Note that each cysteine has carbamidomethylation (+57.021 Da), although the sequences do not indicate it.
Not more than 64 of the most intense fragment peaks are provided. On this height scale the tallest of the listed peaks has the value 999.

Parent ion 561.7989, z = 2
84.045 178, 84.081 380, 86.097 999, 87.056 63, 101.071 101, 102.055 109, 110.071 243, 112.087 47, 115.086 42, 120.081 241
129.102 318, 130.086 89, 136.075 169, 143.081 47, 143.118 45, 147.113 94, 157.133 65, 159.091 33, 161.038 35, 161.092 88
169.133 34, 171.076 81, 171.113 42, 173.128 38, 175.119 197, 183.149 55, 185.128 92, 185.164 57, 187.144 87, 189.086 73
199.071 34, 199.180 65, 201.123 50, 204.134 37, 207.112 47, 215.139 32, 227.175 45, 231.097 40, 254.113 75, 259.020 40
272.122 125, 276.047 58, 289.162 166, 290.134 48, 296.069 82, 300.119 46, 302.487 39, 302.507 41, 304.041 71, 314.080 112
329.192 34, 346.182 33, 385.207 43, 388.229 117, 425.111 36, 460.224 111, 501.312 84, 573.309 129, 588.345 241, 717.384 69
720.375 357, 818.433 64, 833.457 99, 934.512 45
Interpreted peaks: 86.10 L/I immonium, 87.06 N immonium, 112.09 R-NH3 immonium, 120.08 F immonium, 161.09 a2, 171.08 b2-H2O, 175.12 y1, 187.14 int(TI-CO), 189.09 b2, 215.14 int(TI), 272.12 b3-H2O, 289.16 y2, 290.13 b3, 346.18 y3, 385.21 b4-H2O, 460.22 y4, 573.31 y5, 720.38 y6, 833.46 y7, 934.51 y8
Call: TSTIFLNGNR
Certainty: 99%
Could also be: -
PTMs: none | Intensity explained: 45% | Backbone bonds with an ion: 8 of 9 | Protein's organism: Homo sapiens | Order not shown by the fragments: T1-S2

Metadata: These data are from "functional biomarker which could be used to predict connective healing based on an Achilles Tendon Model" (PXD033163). The material is from Homo sapiens. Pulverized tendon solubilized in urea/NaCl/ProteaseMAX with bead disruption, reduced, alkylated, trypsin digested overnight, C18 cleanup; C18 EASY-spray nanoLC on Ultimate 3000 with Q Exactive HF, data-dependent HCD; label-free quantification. Experimental condition: material: Achilles tendon biopsy; clinical group: acute Achilles tendon rupture; method: C18 nanoLC, Q Exactive HF, data-dependent HCD. The enzyme used for digestion was trypsin. Dissociation method: HCD.